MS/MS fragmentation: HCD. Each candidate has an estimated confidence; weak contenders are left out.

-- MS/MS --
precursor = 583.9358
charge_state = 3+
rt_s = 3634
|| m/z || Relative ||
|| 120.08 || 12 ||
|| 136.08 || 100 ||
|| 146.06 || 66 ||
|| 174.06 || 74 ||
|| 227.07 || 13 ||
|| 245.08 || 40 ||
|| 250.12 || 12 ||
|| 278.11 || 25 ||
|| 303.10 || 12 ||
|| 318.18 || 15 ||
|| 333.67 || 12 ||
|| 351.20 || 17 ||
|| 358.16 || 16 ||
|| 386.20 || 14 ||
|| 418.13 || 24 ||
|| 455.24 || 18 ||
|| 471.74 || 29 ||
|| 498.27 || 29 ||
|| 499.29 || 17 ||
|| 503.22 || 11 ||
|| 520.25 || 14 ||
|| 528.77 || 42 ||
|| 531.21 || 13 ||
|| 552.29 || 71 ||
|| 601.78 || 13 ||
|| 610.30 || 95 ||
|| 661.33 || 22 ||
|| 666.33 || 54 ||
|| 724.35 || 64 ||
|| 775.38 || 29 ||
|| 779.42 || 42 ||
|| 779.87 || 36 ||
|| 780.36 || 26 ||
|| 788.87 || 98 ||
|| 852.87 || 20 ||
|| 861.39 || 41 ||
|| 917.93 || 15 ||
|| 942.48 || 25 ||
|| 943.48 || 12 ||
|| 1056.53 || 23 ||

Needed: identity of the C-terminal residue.
Residue: lysine (K).

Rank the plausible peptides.
[Acetyl]-MEDLYNYINPHNGK
Confidence in the match: 0.99

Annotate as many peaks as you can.
immonium Y = 136.08 | a1 = 146.06 | b1 = 174.06 | ED-H2O internal = 227.07 | ED internal = 245.08 | YN-CO internal = 250.12 | YN internal = 278.11 | b2 = 303.10 | y3 = 318.18 | y6 2+ = 333.67 | EDL internal = 358.16 | b3 = 418.13 | y4 = 455.24 | y8 2+ = 471.74 | a4 = 503.22 | y9-NH3 2+ = 520.25 | y9 2+ = 528.77 | b4 = 531.21 | y5 = 552.29 | y10-NH3 2+ = 601.78 | y10 2+ = 610.30 | y6 = 666.33 | y12 2+ = 724.35 | y7 = 779.42 | y13-H2O 2+ = 779.87 | y13-NH3 2+ = 780.36 | y13 2+ = 788.87 | y8 = 942.48 | y9 = 1056.53
Probable co-eluting peptide: LNSAIIYDRDFSYNYFGFK, 4+, precursor 584.04. Ions: y3 = 351.20 | b4 = 386.20 | y4 = 498.27 | b5 = 499.29 | y5 = 661.33 | y6 = 775.38